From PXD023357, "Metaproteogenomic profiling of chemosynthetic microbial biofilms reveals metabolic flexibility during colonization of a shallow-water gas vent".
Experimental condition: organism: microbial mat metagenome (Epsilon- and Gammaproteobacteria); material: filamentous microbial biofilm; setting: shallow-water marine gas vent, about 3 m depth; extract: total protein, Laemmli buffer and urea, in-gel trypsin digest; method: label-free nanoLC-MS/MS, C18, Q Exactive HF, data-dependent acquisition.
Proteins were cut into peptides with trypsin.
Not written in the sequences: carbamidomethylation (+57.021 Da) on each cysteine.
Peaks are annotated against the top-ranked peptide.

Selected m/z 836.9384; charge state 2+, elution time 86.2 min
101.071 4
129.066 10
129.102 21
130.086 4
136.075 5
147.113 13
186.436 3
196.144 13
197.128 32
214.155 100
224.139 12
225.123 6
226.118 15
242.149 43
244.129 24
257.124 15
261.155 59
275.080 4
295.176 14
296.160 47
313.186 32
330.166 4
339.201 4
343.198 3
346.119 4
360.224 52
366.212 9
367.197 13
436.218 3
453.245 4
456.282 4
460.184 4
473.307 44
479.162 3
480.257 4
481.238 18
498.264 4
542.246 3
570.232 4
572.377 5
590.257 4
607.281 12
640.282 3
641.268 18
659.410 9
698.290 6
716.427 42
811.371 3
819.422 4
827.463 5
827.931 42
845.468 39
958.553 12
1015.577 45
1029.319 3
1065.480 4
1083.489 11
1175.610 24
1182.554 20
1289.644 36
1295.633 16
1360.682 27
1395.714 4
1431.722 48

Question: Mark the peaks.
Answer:
- 147.113: y(1)
- 261.155: y(2)
- 360.224: y(3)
- 473.307: y(4)
- 572.377: y(5)
- 659.410: y(6)
- 716.427: y(7)
- 845.468: y(8)
- 958.553: y(9)
- 1015.577: y(10)
- 1175.610: y(11)
- 1289.644: y(12)
- 1360.682: y(13)
- 1431.722: y(14)
- 242.149: b(2)
- 313.186: b(3)
- 498.264: b(5)
- 129.102: y(1)-H2O
- 130.086: y(1)-NH3
- 244.129: y(2)-NH3
- 343.198: y(3)-NH3
- 456.282: y(4)-NH3
- 827.463: y(8)-H2O
- 224.139: b(2)-H2O
- 225.123: b(2)-NH3
- 295.176: b(3)-H2O
- 296.160: b(3)-NH3
- 366.212: b(4)-H2O
- 367.197: b(4)-NH3
- 480.257: b(5)-H2O
- 481.238: b(5)-NH3
- 640.282: b(6)-H2O
- 641.268: b(6)-NH3
- 698.290: b(7)-NH3
- 811.371: b(8)-NH3
- 1083.489: b(11)-H2O
- 1182.554: b(12)-H2O
- 1295.633: b(13)-H2O
- 101.071: a(1)
- 214.155: a(2)
- 827.931: precursor-H2O^2
- 257.124: internal-AAN
- 275.080: internal-NC
- 346.119: internal-ANC
- 460.184: internal-CGLE

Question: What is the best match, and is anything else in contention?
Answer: QIAANCGLEGSVIVNK [near certain, 99%]

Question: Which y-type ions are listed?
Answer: y1, y2, y3, y4, y5, y6, y7, y8, y9, y10, y11, y12, y13 and y14.

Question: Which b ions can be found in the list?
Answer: b2, b3 and b5.

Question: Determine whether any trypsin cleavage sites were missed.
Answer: The peptide contains none.

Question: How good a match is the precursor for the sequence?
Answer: The error is +0.5 ppm, given a calculated m/z of 836.9380.